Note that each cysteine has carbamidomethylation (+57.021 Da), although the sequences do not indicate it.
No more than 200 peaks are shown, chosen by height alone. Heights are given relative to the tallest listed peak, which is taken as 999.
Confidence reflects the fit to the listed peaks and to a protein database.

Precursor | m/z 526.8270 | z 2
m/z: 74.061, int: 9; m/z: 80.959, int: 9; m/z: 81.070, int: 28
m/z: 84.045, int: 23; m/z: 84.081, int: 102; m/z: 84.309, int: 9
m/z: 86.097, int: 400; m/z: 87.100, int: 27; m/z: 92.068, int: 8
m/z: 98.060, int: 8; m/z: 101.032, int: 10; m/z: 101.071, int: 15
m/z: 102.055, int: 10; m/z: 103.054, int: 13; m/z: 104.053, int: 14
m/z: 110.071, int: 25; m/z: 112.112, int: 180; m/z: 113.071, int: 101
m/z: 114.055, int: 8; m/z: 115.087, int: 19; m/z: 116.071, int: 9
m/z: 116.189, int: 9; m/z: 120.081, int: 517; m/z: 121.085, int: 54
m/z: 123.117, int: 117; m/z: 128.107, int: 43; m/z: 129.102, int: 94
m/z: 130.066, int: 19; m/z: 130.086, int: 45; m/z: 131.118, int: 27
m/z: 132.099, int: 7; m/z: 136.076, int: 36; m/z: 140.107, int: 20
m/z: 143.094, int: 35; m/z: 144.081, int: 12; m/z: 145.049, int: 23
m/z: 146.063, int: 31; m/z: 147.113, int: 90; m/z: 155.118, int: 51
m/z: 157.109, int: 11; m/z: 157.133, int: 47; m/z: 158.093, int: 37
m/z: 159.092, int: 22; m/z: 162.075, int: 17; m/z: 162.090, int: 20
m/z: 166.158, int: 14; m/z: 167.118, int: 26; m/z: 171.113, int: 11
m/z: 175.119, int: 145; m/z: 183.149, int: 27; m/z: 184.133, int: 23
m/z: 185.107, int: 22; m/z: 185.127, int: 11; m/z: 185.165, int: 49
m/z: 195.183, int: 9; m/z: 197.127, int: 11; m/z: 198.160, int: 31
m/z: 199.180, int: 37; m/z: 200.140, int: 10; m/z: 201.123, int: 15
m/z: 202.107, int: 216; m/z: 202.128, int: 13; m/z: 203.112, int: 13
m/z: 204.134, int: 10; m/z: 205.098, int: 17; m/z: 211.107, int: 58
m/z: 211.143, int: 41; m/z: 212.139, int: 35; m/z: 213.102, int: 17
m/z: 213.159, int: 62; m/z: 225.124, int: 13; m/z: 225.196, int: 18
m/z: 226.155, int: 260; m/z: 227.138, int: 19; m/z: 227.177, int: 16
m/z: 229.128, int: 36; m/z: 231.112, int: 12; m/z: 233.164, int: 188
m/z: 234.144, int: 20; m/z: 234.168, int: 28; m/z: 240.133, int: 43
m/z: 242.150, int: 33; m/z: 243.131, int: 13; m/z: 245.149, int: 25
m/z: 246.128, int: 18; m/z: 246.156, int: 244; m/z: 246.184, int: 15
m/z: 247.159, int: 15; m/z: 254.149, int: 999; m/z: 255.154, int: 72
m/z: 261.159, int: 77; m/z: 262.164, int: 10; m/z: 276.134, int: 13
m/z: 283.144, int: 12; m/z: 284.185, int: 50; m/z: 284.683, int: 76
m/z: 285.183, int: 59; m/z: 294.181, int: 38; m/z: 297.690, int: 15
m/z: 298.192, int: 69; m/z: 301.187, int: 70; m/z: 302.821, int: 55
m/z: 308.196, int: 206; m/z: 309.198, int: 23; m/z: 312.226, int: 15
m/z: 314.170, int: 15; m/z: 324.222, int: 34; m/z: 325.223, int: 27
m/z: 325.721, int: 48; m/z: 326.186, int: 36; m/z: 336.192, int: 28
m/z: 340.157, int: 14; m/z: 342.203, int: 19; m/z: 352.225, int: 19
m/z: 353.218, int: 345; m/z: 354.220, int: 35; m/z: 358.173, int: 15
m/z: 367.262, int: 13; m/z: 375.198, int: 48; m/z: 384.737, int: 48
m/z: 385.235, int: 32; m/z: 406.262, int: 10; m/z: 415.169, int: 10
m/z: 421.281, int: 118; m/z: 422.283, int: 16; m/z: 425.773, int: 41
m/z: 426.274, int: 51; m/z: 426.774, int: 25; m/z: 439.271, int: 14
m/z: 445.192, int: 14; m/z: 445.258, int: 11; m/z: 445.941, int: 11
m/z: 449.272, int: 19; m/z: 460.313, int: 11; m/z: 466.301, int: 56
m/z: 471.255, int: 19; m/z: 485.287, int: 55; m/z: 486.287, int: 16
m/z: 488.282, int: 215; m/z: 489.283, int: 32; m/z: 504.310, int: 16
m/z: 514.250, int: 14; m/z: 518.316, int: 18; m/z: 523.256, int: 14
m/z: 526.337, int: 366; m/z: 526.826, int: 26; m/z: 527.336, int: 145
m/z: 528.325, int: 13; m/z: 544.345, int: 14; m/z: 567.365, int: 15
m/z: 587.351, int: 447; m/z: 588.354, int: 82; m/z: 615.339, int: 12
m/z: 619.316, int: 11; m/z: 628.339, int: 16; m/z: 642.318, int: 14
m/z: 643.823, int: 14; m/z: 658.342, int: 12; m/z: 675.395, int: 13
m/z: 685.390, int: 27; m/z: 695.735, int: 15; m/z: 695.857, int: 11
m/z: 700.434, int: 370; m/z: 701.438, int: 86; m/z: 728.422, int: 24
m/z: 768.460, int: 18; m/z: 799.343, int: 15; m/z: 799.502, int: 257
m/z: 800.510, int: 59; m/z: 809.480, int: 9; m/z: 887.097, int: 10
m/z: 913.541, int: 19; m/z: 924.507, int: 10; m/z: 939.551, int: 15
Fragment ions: 175.12 y1 +R | 246.16 y2 +A | 375.20 y3 +E | 488.28 y4 +L | 587.35 y5 +V | 294.18 y5²⁺ | 700.43 y6 +L | 799.50 y7 +V | 913.54 y8 +N | 140.11 b1 +[+26.0157]-I | 254.15 b2 +N | 353.22 b3 +V | 466.30 b4 +L | 157.11 y1-H2O | 158.09 y1-NH3 | 229.13 y2-NH3 | 358.17 y3-NH3 | 471.26 y4-NH3 | 336.19 b3-NH3 | 449.27 b4-NH3 | 112.11 a1 | 226.16 a2 | 518.32 precursor-NH3²⁺ | 526.83 precursor²⁺ | 185.17 VL-CO internal | 213.16 VL internal | 225.12 LE-H2O internal | 243.13 LE internal | 312.23 VLV internal | 314.17 LEA internal | 342.20 VLE internal | 426.27 NVLV internal | 84.05 Imm-E-H2O | 86.10 Imm-L/I | 102.06 Imm-E | 87.10 Imm-L/I isotope | 247.16 y2 isotope | 255.15 b2 isotope | 354.22 b3 isotope | 489.28 y4 isotope | 588.35 y5 isotope | 701.44 y6 isotope | 800.51 y7 isotope
Possible identities: {"[+26.0157]-INVLVLEAR": "85%"}
Modifications: an acetaldehyde adduct on the N-terminus; Theoretical neutral mass: 1051.6390 Da; Precursor mass error: +0.4 ppm; Matched intensity: 50%; Bond coverage: 8 of 8; Protein match: Amine oxidase [flavin-containing] A (Maoa, Q64133); Protein positions: 37-45; Species: Mus musculus

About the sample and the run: Taxon: Mus musculus. Sample details: strain: C57BL/6; material: jejunum enterocytes. The proteins had been digested by trypsin. MS/MS fragmentation: HCD.